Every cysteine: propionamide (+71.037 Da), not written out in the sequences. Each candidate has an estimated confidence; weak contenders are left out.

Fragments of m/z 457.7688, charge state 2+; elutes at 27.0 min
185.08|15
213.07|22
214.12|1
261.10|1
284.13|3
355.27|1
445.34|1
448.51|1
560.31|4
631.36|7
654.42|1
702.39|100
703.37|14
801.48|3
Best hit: IVAADLAGGK, firm, 99%
Formula: C40H71N11O13; Theoretical neutral mass: 913.5233 Da; Bond coverage: 6 of 9; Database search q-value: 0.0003
Interpreted peaks:
  185.08 a2
  213.07 b2
  261.10 y3
  284.13 b3
  355.27 b4
  445.34 y5
  560.31 y6
  631.36 y7
  654.42 b7
  702.39 y8
  703.37 y8 M+1
  801.48 y9

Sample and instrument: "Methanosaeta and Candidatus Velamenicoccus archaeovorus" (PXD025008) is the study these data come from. Sample details: run type: fraction series; organism: Methanosaeta and Candidatus Velamenicoccus archaeovorus (enrichment culture); material: cells; medium: methanogenic medium with limonene as carbon source; fraction: gel slice 10. Cleaved with trypsin. The instrument in this experiment was LTQ Orbitrap Velos; ions were fragmented by CID. The fragment scans are low resolution (about ±0.5 m/z).